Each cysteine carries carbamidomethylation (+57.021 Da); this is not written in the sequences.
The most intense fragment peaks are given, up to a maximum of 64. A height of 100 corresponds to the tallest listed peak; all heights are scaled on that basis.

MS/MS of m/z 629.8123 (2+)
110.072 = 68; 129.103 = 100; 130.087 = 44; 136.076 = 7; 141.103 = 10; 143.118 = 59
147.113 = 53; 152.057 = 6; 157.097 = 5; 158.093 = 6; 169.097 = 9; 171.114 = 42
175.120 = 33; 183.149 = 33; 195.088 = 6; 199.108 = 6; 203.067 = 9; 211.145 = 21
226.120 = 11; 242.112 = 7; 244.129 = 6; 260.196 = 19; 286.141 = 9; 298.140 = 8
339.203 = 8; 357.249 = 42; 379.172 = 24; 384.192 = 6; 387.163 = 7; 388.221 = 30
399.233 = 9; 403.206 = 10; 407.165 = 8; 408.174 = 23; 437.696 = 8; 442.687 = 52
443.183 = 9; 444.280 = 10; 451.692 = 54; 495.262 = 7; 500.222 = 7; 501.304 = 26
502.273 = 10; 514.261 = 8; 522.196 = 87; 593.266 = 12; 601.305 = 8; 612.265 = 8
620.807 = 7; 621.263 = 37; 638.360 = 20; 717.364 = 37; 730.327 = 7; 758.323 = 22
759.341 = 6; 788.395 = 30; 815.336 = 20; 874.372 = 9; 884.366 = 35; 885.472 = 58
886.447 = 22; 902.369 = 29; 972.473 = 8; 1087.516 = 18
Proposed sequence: (-17.03)-QGTHDVHGSPLK
Assignment confidence: high, 99%
Modified residues: cyclisation to pyroglutamate on the N-terminus | Chemical formula: C54H83N17O18 | Calculated mass: 1257.6102 Da | Precursor error: -0.1 ppm | Matched intensity: 63% | Bond coverage: 9 of 11 | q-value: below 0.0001 | From protein: Transketolase (NCU01328, F5HDV2) | Location: 259-270 | Order taken from the database: Q1-T3
Fragment assignments: 129.103 [y1-H2O+], 522.196 [b5+], 110.072 [imm H], 451.692 [b9++], 147.113 [y1+], 442.687 [b9-H2O++], 130.087 [y1-NH3+], 357.249 [y3+], 621.263 [b6+], 884.366 [b9-H2O+], 183.149 [int. PL-CO], 902.369 [b9+], 501.304 [y5+], 379.172 [a4+], 408.174 [b8++], 758.323 [b7+], 211.145 [int. PL], 638.360 [y6+], 815.336 [b8+], 260.196 [y2+], 593.266 [a6+], 444.280 [y4+], 443.183 [b9-NH3++], 407.165 [b4+], 972.473 [y9-NH3+], 495.262 [y9++], 500.222 [b10++], 620.807 [parent-H2O++], 242.112 [a3+], 730.327 [a7+], 195.088 [int. HG]

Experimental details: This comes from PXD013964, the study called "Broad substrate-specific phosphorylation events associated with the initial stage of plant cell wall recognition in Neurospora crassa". Derived from Neurospora crassa. Sample conditions: strain: FGSC 2489; genotype: wild type; medium: Vogel's salts, pre-grown on 2% sucrose; treatment: cellobiose; dose: 0.5%; time: 2 minute. Peptides were generated by digestion with trypsin. The instrument was Q Exactive.